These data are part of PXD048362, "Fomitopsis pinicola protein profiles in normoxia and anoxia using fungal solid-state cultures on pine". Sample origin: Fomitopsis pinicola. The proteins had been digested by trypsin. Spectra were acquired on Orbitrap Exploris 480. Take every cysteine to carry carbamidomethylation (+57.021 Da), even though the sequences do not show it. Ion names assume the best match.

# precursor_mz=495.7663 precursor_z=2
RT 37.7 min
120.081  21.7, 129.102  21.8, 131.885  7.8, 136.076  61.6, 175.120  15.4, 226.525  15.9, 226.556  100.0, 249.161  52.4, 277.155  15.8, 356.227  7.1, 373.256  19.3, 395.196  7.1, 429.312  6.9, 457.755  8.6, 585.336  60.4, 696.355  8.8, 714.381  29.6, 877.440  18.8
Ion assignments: 136.076 = immonium Y, 175.120 = y1, 249.161 = a2, 277.155 = b2, 356.227 = y3-NH3, 373.256 = y3, 585.336 = y5, 714.381 = y6, 877.440 = y7
Proposed peptide: LYEPDVVR (0.99)
Modifications: none | Formula: C45H71N11O14 | Calculated mass: 989.5182 Da | Precursor error: -0.2 ppm | Intensity explained: 59% | Bonds covered: 5 of 7 | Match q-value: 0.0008 | Protein: Store-operated calcium entry-associated regulatory factor (FOMPIDRAFT_1024952, S8F7T3) | Protein positions: 44-51 | Measured neutral mass: 989.518 Da | Residues the ladder does not order: P4-D5